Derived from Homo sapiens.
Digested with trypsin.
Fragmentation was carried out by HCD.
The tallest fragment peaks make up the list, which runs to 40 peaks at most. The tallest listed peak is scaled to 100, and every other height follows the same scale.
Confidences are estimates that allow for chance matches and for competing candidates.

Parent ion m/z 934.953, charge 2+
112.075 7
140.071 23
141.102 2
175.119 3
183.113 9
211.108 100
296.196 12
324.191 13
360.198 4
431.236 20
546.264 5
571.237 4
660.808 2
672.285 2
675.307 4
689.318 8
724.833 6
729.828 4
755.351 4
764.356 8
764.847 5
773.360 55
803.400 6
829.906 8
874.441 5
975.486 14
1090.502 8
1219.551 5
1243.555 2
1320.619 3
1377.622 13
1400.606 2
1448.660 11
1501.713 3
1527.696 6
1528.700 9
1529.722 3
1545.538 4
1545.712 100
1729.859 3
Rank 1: [Acetyl]-PALPAGTEDTAKEDAANR
Chance of being right: 0.99
Chemical formula: C77H125N23O31
Backbone bonds with an ion: 16 of 17
Organism: Homo sapiens
Neutral mass: 1867.891 Da
Residues whose order the peaks leave open: A16-N17
Peak annotations: 112.08 -> a1; 140.07 -> b1; 175.12 -> y1; 183.11 -> a2; 211.11 -> b2; 296.20 -> a3; 324.19 -> b3; 360.20 -> y3; 431.24 -> y4; 546.26 -> y5; 571.24 -> int PAGTED; 660.81 -> y12^2; 675.31 -> y6; 689.32 -> y13^2; 724.83 -> y14^2; 755.35 -> b15^2; 764.36 -> y15-18^2; 764.85 -> y15-17^2; 773.36 -> y15^2; 803.40 -> y7; 829.91 -> y16^2; 874.44 -> y8; 975.49 -> y9; 1090.50 -> y10; 1219.55 -> y11; 1377.62 -> y13; 1448.66 -> y14; 1527.70 -> y15-18; 1528.70 -> y15-17; 1545.71 -> y15